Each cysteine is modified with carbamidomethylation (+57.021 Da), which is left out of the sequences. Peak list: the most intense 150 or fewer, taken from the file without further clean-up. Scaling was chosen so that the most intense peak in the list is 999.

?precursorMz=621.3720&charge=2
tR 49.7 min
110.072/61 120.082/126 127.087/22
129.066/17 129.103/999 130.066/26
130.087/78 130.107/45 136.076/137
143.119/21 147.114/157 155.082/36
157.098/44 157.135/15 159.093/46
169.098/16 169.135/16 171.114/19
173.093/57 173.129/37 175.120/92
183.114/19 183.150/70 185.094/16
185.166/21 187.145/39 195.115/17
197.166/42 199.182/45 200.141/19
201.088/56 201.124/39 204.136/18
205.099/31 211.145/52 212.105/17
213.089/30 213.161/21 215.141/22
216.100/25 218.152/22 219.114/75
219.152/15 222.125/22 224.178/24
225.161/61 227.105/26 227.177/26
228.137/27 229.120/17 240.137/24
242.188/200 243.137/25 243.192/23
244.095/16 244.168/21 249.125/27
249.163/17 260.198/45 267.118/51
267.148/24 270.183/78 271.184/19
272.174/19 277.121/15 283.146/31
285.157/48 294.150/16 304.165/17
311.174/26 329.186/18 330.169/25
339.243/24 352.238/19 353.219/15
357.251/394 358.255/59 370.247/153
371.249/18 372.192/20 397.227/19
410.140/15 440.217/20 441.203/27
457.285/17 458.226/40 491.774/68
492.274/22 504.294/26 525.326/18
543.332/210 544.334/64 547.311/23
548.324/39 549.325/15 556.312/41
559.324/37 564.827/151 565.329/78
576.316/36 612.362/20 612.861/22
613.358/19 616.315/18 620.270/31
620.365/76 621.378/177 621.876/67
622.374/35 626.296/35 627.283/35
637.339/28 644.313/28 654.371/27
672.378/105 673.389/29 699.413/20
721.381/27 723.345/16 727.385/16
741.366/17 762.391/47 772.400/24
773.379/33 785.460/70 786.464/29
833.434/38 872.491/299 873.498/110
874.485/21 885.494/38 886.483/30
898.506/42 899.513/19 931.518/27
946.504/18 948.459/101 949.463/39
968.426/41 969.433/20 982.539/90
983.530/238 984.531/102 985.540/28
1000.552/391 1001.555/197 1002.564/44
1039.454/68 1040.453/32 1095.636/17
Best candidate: LKQSIEWPLK
Assignment confidence: confident
Calculated monoisotopic mass: 1240.7180 Da; Precursor error: +9.2 ppm; Explained intensity: 62%; Bonds covered: 9 of 9; Taxon: Homo sapiens; Order not shown by the fragments: none
Interpreted peaks: 147.114 y1; 260.198 y2; 357.251 y3; 543.332 y4; 672.378 y5; 785.460 y6; 872.491 y7; 1000.552 y8; 564.827 y9^2; 242.188 b2; 370.247 b3; 699.413 b6; 885.494 b7; 982.539 b8; 491.774 b8^2; 129.103 y1-H2O; 130.087 y1-NH3; 339.243 y3-H2O; 654.371 y5-H2O; 983.530 y8-NH3; 556.312 y9-NH3^2; 224.178 b2-H2O; 225.161 b2-NH3; 352.238 b3-H2O; 353.219 b3-NH3; 612.362 parent-H2O^2; 612.861 parent-NH3^2; 173.129 int SI-CO; 183.114 int SI-H2O; 183.150 int PL-CO; 201.124 int SI; 211.145 int PL; 215.141 int IE-CO; 216.100 int QS; 243.137 int IE; 311.174 int QSI-H2O; 329.186 int QSI; 330.169 int SIE; 397.227 int WPL; 458.226 int QSIE; 159.093 Imm-W; 130.107 y1-H2O isotope; 243.192 b2 isotope; 358.255 y3 isotope; 371.249 b3 isotope; 492.274 b8^2 isotope; 544.334 y4 isotope; 565.329 y9^2 isotope; 613.358 parent-NH3^2 isotope; 786.464 y6 isotope; 873.498 y7 isotope; 984.531 y8-NH3 isotope; 985.540 y8-NH3 2nd isotope; 1001.555 y8 isotope; 1002.564 y8 2nd isotope

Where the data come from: Sample: Homo sapiens. Enzyme: trypsin. Fragmented using HCD.